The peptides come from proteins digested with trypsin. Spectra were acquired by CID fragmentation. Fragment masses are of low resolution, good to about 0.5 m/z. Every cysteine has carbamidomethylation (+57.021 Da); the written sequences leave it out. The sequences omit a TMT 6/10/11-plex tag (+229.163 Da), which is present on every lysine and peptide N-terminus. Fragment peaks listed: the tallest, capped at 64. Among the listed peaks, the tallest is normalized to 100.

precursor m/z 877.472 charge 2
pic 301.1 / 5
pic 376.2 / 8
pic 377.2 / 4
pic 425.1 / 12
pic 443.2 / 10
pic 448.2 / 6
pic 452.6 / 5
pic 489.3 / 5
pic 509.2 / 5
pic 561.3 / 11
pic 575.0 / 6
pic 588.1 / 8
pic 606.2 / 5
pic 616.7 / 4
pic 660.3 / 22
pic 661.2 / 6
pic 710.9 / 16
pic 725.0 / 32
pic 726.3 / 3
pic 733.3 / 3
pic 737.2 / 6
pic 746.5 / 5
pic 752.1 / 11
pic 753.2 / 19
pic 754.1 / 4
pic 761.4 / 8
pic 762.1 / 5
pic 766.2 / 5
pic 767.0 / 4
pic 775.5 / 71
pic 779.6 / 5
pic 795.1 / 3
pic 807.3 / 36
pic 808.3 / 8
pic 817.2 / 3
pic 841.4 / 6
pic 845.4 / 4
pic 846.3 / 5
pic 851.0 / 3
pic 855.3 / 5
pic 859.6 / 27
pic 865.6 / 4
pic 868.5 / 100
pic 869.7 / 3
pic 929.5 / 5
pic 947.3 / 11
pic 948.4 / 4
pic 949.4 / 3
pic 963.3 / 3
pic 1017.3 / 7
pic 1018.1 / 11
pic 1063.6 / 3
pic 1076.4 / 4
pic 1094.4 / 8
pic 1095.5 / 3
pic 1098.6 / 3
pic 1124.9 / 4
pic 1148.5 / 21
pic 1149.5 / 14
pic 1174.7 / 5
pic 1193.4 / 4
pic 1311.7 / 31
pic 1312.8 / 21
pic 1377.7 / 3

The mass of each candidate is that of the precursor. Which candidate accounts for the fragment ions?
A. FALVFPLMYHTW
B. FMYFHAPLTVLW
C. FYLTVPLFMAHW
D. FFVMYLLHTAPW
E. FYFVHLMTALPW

FALVFPLMYHTW, listed as A.

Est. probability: 0.99
Marked peaks:
425.1 y3-H2O+
443.2 y3+
448.2 b2+
561.3 b3+
606.2 y4+
660.3 b4+
661.2 b4+ isotope
725.0 b10++
737.2 y5+
775.5 b11++
807.3 b5+
808.3 b5+ isotope
868.5 prec-H2O++
947.3 y7+
948.4 y7+ isotope
1076.4 y8-H2O+
1094.4 y8+
1095.5 y8+ isotope
1148.5 b8+
1149.5 b8+ isotope
1193.4 y9+
1311.7 b9+
1312.8 b9+ isotope
1377.7 y11+